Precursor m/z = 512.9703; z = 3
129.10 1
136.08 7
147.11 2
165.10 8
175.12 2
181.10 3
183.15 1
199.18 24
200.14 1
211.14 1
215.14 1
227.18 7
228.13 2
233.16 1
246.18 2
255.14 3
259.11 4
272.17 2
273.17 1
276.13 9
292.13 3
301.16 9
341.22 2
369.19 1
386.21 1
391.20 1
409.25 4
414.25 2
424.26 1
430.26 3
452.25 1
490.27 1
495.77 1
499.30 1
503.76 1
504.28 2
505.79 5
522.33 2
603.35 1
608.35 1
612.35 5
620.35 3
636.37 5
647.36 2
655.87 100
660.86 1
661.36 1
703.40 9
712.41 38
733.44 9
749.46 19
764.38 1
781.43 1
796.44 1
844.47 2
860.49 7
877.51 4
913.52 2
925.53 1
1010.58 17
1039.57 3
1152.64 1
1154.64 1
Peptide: ILSGRPPLGFLNPR (99%)
Modified residues: none
Matched intensity: 63%
Cleavages seen: 9 of 13
From protein: Tripeptidyl-peptidase 1 (TPP1, O14773)
Protein positions: 493-506
Precursor neutral mass: 1535.889 Da
Fragment annotation:
175.12 → y1
183.15 → int(PL-CO)
199.18 → a2
200.14 → int(LN-CO)
211.14 → int(PL)
227.18 → b2
228.13 → int(LN)
255.14 → y2-NH3
272.17 → y2
301.16 → int(SGR)
369.19 → y3-NH3
386.21 → y3
414.25 → int(LSGR)
499.30 → y4
505.79 → y9++
612.35 → y11++
647.36 → y12-NH3++
655.87 → y12++
712.41 → y13++
913.52 → y8
1010.58 → y9

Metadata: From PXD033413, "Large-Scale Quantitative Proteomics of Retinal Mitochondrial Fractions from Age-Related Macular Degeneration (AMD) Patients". Species of origin: Homo sapiens. Sample conditions: material: retinal pigment epithelium, organelle-enriched fraction; clinical group: no AMD (Minnesota Grading System stage 1). Protein cleavage by trypsin. The instrument was Orbitrap Fusion Lumos.